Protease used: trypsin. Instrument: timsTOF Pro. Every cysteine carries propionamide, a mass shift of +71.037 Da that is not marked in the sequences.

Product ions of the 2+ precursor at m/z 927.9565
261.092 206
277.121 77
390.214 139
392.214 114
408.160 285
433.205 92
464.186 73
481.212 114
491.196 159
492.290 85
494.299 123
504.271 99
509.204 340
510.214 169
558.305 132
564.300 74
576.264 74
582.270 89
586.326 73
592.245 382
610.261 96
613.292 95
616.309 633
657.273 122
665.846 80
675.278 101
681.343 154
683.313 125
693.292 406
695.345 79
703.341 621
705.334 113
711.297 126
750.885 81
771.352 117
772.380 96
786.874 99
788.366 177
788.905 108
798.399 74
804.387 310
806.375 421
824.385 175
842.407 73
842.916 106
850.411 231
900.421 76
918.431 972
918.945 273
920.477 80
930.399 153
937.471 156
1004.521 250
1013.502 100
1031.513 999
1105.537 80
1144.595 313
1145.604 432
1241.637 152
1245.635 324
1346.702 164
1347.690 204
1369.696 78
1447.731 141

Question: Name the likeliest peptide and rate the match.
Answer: MEFTTTLLNTSPEGWK (high)

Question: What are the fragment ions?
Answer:
- 390.214: y(3)
- 616.309: y(5)
- 703.341: y(6)
- 804.387: y(7)
- 918.431: y(8)
- 1031.513: y(9)
- 1144.595: y(10)
- 1245.635: y(11)
- 1346.702: y(12)
- 1447.731: y(13)
- 261.092: b(2)
- 408.160: b(3)
- 509.204: b(4)
- 610.261: b(5)
- 711.297: b(6)
- 824.385: b(7)
- 937.471: b(8)
- 900.421: y(8)-H2O
- 1013.502: y(9)-H2O
- 564.300: y(10)-NH3^2
- 788.905: y(14)-H2O^2
- 491.196: b(4)-H2O
- 592.245: b(5)-H2O
- 693.292: b(6)-H2O
- 806.375: b(7)-H2O
- 481.212: a(4)
- 918.945: p-H2O^2
- 1145.604: y(10) 13C